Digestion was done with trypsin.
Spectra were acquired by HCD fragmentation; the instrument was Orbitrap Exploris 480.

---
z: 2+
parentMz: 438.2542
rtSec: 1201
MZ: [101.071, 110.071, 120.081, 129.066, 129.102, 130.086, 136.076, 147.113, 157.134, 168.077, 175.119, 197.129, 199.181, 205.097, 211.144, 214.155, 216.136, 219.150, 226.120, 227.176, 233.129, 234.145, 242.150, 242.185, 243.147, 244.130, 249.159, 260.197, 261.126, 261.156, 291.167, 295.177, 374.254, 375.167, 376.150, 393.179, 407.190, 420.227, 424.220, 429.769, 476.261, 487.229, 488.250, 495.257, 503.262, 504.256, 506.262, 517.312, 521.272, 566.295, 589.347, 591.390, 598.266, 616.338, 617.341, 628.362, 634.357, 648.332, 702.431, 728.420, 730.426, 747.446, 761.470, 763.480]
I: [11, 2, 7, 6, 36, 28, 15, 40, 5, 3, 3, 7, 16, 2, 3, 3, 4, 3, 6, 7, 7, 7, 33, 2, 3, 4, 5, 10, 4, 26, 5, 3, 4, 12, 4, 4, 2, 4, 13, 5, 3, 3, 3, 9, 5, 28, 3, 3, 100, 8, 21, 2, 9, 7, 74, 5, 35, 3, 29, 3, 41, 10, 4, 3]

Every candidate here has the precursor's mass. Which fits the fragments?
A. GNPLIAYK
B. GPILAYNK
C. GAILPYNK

Answer: C
The b and y ion matches total 1 for A, 4 for B and 8 for C.

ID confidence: 99%
Matched peaks: 521.272 = y4, 147.113 = y1, 129.102 = y1-H2O, 634.357 = y5, 242.150 = b3, 130.086 = y1-NH3, 261.156 = y2, 199.181 = int IL-CO, 136.076 = imm Y, 424.220 = y3, 375.167 = int PYN, 101.071 = a2, 747.446 = y6, 227.176 = int IL, 233.129 = int PY-CO, 129.066 = b2, 503.262 = y4-H2O, 244.130 = y2-NH3, 261.126 = int PY, 243.147 = y2-H2O, 211.144 = int LP, 488.250 = int LPYN, 214.155 = a3, 407.190 = y3-NH3